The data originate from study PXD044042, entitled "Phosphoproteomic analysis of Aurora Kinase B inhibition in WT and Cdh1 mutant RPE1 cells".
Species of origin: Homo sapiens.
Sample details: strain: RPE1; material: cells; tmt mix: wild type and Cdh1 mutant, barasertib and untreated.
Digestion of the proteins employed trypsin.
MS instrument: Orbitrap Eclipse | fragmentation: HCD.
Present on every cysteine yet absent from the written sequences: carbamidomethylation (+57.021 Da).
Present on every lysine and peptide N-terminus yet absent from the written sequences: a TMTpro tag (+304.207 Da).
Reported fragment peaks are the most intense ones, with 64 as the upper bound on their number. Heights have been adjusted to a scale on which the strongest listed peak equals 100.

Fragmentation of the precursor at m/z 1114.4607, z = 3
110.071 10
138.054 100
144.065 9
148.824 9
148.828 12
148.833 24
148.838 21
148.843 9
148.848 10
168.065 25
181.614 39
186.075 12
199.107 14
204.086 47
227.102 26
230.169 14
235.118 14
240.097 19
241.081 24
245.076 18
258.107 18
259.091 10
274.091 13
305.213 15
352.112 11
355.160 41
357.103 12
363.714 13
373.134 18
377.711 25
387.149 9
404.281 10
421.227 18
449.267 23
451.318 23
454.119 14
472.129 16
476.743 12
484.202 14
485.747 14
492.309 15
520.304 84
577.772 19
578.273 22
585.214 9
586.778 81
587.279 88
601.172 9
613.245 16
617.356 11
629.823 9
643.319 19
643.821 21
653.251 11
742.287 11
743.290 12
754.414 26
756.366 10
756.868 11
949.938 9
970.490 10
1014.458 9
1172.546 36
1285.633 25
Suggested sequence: GSAPHSESDLPEQEEEILGS[+79.9663]DDDEQED (0.90)
Monoisotopic mass: 3340.3588 Da | Intensity explained: 54% | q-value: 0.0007 | Taxon: Homo sapiens
Ions assigned:
- 587.28: b9(2+) isotope
- 520.30: b3
- 586.78: b9(2+)
- 355.16: int. PEQ
- 1172.55: b9
- 754.41: b5
- 377.71: b5(2+)
- 1285.63: b10
- 449.27: b2
- 578.27: b9-H2O(2+) isotope
- 643.82: b10(2+) isotope
- 643.32: b10(2+)
- 577.77: b9-H2O(2+)
- 421.23: b6(2+)
- 245.08: y2-H2O
- 373.13: y3-H2O
- 613.25: int. PEQEE
- 492.31: a3
- 305.21: intact tag
- 484.20: int. PEQE
- 485.75: b7(2+)
- 476.74: b7-H2O(2+)
- 742.29: int. PEQEEE
- 756.87: b12(2+) isotope
- 617.36: b4
- 653.25: int. PHSESD
- 110.07: immonium H
- 756.37: b12(2+)
- 970.49: b7
- 387.15: int. EQE